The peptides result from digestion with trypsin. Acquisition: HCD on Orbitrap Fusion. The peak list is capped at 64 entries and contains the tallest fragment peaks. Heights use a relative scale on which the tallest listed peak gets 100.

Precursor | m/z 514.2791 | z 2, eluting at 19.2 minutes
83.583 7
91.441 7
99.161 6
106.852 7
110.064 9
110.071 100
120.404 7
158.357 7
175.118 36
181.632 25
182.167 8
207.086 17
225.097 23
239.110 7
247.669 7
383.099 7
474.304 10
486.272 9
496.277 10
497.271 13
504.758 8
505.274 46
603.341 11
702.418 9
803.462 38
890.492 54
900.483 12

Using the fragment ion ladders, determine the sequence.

The precursor sits at m/z 514.2791 with charge 2+, so the neutral mass is 1026.544 Da.

Reading from the C-terminal end, the y series starts at water plus a proton (19.018):
y1 175.118: +156.100 = R
y? 474.304: +299.186 = a gap of unknown composition
y? 603.341: +129.037 = E
y? 702.418: +99.077 = V
y? 803.462: +101.044 = T
y? 890.492: +87.030 = S
The whole peptide (MH+) lies 137.06 above the last y ion, matching H

The steps fix HSTVE(299.186 Da)R, where a mass stands for residues that they leave open.

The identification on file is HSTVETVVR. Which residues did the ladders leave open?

299.186 = TVV (calculated 299.185)
The whole peptide comes to 1026.546 Da, against 1026.544 measured.

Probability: 0.99
Explained peaks: 175.118 [y1], 474.304 [y4], 603.341 [y5], 702.418 [y6], 803.462 [y7], 890.492 [y8], 225.097 [b2], 207.086 [b2-18], 505.274 [precursor-18^2+], 110.071 [imm. H]